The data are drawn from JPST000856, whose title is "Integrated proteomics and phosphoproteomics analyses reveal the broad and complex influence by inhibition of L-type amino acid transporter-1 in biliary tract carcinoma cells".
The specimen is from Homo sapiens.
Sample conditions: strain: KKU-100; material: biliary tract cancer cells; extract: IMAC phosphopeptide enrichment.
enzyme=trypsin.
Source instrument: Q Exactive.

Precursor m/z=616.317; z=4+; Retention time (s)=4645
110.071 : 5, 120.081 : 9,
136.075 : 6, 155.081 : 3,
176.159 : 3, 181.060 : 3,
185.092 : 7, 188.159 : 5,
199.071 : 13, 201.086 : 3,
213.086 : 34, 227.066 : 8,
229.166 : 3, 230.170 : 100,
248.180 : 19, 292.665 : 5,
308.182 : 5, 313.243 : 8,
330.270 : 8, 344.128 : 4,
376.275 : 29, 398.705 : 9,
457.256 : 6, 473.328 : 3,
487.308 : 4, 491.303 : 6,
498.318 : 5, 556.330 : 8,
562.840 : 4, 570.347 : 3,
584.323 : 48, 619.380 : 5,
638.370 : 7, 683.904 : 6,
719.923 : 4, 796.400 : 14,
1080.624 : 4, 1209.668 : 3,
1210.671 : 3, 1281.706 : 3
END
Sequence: [Acetyl]-S[Phospho]DK[TMT6plex]PDMAEIEK[TMT6plex]FDK[TMT6plex]
Certainty: near certain, 99%
Modifications: acetylation on the N-terminus, phosphorylation on S1, a TMT 6/10/11-plex tag on K3, a TMT 6/10/11-plex tag on K11 and a TMT 6/10/11-plex tag on K14
Chemical formula: C97[13C]12H176N20[15N]3O36PS
Calculated monoisotopic mass: 2461.2420 Da
Bond coverage: 7 of 13
Source protein: Thymosin beta-4 (TMSB4X, P62328)
Taxon: Homo sapiens
Peak labels:
m/z 120.081: imm(F)
m/z 227.066: b2-H3PO4
m/z 230.170: cleaved tag
m/z 292.665: b3-H3PO4++
m/z 344.128: internal PDM
m/z 376.275: y1
m/z 398.705: b5-H3PO4++
m/z 491.303: y2
m/z 498.318: y4++
m/z 562.840: y5++
m/z 570.347: internal DK[TMT6plex]P
m/z 584.323: b3-H3PO4
m/z 619.380: y6++
m/z 638.370: y3
m/z 683.904: y7++
m/z 796.400: b5-H3PO4